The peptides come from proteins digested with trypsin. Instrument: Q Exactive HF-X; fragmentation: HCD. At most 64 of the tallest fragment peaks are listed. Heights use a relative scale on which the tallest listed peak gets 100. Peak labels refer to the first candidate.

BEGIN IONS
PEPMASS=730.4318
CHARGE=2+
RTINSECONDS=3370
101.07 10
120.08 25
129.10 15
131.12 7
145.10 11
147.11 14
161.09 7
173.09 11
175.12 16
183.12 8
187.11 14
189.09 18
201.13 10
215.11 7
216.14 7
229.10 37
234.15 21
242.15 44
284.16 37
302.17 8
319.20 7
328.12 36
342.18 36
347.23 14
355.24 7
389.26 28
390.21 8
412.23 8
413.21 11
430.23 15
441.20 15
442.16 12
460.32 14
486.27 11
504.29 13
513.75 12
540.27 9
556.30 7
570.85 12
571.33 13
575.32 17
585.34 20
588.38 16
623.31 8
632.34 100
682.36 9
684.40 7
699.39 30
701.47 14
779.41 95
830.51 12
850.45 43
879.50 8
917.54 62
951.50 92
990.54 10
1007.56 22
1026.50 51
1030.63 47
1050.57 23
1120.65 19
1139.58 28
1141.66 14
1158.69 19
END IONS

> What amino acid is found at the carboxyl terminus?
Lysine (K).

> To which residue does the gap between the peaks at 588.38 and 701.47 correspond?
The two peaks differ by 113.09; this matches leucine or isoleucine (L/I), residue mass 113.08.

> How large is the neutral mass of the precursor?
1458.849 Da [(m/z − 1.00728) × 2].

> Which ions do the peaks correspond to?
y1 +K	147.11
y2 +S	234.15
y3 +L	347.23
y4 +L	460.32
y5 +Q	588.38
y6 +L	701.47
y7 +E	830.51
y8 +S	917.54
y9 +L	1030.63
y10 +Q	1158.69
b2 +ST	189.09
b3 +I	302.17
b4 +Q	430.23
y1-H2O	129.10
y2-H2O	216.14
y10-NH3	1141.66
y10-H2O^2	570.85
y10-NH3^2	571.33
b3-H2O	284.16
b4-H2O	412.23
b4-NH3	413.21
a2	161.09
IQL internal	355.24
Imm-Q	101.07

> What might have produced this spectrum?
STIQLSELQLLSK, 99%